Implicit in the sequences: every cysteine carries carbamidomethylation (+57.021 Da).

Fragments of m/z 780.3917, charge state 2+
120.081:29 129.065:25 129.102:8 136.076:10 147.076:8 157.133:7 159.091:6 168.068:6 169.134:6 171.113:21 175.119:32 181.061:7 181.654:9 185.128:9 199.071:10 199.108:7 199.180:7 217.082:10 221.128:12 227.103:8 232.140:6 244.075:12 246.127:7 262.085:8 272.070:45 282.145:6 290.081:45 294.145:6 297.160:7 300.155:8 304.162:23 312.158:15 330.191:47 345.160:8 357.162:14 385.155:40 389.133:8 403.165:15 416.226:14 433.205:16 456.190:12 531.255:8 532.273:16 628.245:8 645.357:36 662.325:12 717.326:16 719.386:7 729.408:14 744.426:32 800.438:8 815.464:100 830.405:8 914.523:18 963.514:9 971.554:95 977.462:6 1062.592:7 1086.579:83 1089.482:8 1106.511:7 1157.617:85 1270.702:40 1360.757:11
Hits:
1. ECLADGVAVLVEER (99%)
Modifications: only the fixed ones; Calculated mass: 1558.7661 Da; Precursor mass error: +1.8 ppm; Backbone bonds with an ion: 12 of 13; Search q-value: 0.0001; Residues the ladder does not order: E1-C2
Peak annotations:
157.133: int(LA-CO)
171.113: int(VA)
175.119: y1
185.128: int(LA)
262.085: a2
272.070: b2-H2O
290.081: b2
300.155: int(LAD)
304.162: y2
345.160: int(CLA)
385.155: b3-H2O
403.165: b3
433.205: y3
456.190: b4-H2O
532.273: y4
628.245: b6-H2O
645.357: y5
744.426: y6
815.464: y7
914.523: y8
971.554: y9
1086.579: y10
1157.617: y11
1270.702: y12

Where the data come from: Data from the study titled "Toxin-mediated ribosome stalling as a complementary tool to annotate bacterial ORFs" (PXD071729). Species sampled: Mycobacterium tuberculosis H37Rv. Proteolysis: trypsin. Recorded on Orbitrap Eclipse.